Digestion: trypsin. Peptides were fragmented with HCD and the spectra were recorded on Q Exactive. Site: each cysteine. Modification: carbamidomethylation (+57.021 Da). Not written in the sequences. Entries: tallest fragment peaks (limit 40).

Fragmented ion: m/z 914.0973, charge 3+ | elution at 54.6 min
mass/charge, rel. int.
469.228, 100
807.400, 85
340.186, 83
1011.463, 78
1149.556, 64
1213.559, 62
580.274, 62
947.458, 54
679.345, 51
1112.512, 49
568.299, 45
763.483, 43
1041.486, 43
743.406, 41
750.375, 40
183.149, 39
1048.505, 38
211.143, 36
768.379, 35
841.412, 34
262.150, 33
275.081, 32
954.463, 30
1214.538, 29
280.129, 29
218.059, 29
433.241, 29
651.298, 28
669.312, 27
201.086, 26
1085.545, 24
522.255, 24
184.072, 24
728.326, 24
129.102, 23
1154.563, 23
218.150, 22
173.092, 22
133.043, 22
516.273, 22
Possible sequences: {"EAPLEEVCLLGCGVTTGM[Oxidation]GAVM[Oxidation]NTAK": "high, 99%"}
Modified residues: oxidation on M18 and oxidation on M22
Neutral mass: 2739.270 Da
Fragment matches: 218.150 (y2), 433.241 (y4), 580.274 (y5), 679.345 (y6), 750.375 (y7), 807.400 (y8), 1011.463 (y10), 1112.512 (y11), 1213.559 (y12), 201.086 (b2), 669.312 (b6), 768.379 (b7), 1041.486 (b9), 1154.563 (b10), 129.102 (y1-H2O), 516.273 (y5-CH4SO), 743.406 (y8-CH4SO), 947.458 (y10-CH4SO), 1048.505 (y11-CH4SO), 1149.556 (y12-CH4SO), 280.129 (b3-H2O), 522.255 (b5-H2O), 651.298 (b6-H2O), 173.092 (a2), 183.149 (internal PL-CO), 211.143 (internal PL), 218.059 (internal GC), 275.081 (internal GCG), 340.186 (internal PLE), 469.228 (internal PLEE), 568.299 (internal PLEEV), 728.326 (internal PLEEVC), 133.043 (Imm-C(cam))